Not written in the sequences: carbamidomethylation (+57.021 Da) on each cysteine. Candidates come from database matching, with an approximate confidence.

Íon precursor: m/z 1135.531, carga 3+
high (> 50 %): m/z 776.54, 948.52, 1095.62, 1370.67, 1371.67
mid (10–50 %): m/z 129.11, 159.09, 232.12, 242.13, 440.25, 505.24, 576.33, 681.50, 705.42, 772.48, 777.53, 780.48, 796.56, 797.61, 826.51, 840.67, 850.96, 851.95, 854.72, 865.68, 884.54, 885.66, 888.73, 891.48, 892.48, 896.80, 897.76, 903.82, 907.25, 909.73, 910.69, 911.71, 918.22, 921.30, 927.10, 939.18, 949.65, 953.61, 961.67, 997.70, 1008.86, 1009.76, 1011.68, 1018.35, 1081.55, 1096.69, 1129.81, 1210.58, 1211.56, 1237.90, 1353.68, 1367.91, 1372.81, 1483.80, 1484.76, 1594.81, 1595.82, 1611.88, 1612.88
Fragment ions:
  232.12 y2 +GR
  505.24 y5 +SAD
  576.33 y6 +A
  705.42 y7 +E
  776.54 y8 +A
  891.48 y9 +D
  948.52 y10 +G
  1095.62 y11 +F
  1210.58 y12 +D
  1370.67 y13 +C
  1483.80 y14 +I
  1611.88 y15 +Q
  927.10 y17++ +QI
  796.56 b7
  909.73 b8 +I
  1008.86 b9 +V
  1237.90 b11 +ND
  897.76 b15++
  961.67 b16++ +Q
  1018.35 b17++ +I
  1353.68 y13-NH3
  1594.81 y15-NH3
  797.61 y15-H2O++
  918.22 y17-H2O++
  888.73 b15-H2O++
  1129.81 p-H2O+++
  159.09 immonium W
  777.53 y8 isotope
  892.48 y9 isotope
  910.69 b8 isotope
  949.65 y10 isotope
  1009.76 b9 isotope
  1096.69 y11 isotope
  1371.67 y13 isotope
  1484.76 y14 isotope
  1595.82 y15-NH3 isotope
  1612.88 y15 isotope
Leading candidate: DIKPENVIVNDEWQIQICDFGDAEASADGR
Confidence in the match: 0.99
Formula: C145H222N40O53S; Explained intensity: 68%; Backbone bonds with an ion: 17 of 29; From protein: Protein kinase (TGME49_231070, S8F667); Position in protein: 854-883; Precursor neutral mass: 3403.571 Da

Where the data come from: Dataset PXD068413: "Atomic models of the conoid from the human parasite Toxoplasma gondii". Sample: Toxoplasma gondii. Digestion was done with trypsin. Acquisition was done on Orbitrap Eclipse. Fragment tolerance: 0.5 m/z.